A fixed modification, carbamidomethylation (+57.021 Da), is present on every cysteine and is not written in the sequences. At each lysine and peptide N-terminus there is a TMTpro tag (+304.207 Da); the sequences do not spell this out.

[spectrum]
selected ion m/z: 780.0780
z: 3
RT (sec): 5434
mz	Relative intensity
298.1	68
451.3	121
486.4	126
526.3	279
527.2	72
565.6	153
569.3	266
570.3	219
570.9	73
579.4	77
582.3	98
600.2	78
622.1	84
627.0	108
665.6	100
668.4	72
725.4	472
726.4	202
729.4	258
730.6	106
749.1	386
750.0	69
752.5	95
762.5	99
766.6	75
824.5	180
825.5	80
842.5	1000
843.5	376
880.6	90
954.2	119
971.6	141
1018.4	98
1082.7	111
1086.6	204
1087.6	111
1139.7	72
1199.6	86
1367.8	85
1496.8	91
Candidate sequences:
- YNFLPEALDFVGVHQER - almost certain, 99%
Elemental formula: C102[13C]7H161N25[15N]2O30
Calculated monoisotopic mass: 2337.2078 Da
Intensity explained: 73%
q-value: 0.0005
Protein match: Nucleoporin NUP188 (NUP188, Q5SRE5)
Location: 1413-1429
Taxon: Homo sapiens
Stretches of unproven order: Y1-N2, P5-A7
Peak assignments: y8^2 486.4, y4 569.3, b2 582.3, y10^2 600.2, b8^2 or y11-18^2 627.0, y5 668.4, y6 725.4, y6 M+1 726.4, b3 729.4, b3 M+1 730.6, y13^2 749.1, y7 824.5, b4 842.5, b4 M+1 843.5, b14^2 954.2, y8 971.6, b15^2 1018.4, b16^2 1082.7, y9 1086.6, y9 M+1 1087.6, b7 1139.7, y10 1199.6, b9 1367.8, y13 1496.8

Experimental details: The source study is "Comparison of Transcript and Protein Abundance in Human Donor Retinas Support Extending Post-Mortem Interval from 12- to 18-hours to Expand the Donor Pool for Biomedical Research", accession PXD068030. Sample organism: Homo sapiens. Sample conditions: material: retina (macular punch inferior to fovea); mixed in multiplex: post-mortem interval 12 h and 18 h, 7 donors; fraction: high pH fraction 30% acetonitrile. The peptides come from proteins digested with trypsin. Spectra were recorded on Orbitrap Eclipse using CID fragmentation. Fragment m/z values are accurate only to about 0.5.